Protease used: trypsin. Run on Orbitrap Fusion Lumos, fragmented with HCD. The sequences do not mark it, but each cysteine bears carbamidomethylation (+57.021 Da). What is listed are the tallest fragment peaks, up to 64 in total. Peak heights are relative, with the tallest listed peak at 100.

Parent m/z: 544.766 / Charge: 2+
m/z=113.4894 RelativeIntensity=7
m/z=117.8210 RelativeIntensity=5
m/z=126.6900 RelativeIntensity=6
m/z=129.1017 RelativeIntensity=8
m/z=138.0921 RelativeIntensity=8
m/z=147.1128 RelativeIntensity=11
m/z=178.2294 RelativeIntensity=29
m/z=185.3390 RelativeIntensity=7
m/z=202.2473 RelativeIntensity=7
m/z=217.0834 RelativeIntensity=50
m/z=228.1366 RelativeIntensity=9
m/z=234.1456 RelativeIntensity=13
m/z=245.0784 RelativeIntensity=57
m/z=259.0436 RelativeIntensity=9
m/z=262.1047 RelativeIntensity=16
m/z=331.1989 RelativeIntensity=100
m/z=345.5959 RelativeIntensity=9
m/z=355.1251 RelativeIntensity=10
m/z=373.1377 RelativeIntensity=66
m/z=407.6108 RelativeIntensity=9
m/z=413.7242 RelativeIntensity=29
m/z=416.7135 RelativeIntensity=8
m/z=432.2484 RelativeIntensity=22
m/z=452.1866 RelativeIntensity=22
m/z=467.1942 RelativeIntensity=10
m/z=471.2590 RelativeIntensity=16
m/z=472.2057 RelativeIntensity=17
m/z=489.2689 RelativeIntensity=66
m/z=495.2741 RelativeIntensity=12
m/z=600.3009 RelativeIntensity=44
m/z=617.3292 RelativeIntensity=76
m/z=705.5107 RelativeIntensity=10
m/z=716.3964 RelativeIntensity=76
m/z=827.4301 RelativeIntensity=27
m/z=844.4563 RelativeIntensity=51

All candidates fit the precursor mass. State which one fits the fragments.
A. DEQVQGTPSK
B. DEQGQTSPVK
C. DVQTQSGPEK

DEQVQGTPSK, candidate A.

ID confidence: confident
Fragment matches: y1 at 147.11, y2 at 234.15, y3 at 331.20, y4 at 432.25, y5 at 489.27, y6 at 617.33, y7 at 716.40, y8 at 844.46, b2 at 245.08, b3 at 373.14, b4 at 472.21, y1-H2O at 129.10, y5-H2O at 471.26, y6-NH3 at 600.30, y8-NH3 at 827.43, y8-H2O++ at 413.72, b3-H2O at 355.13, a2 at 217.08, int(QV) at 228.14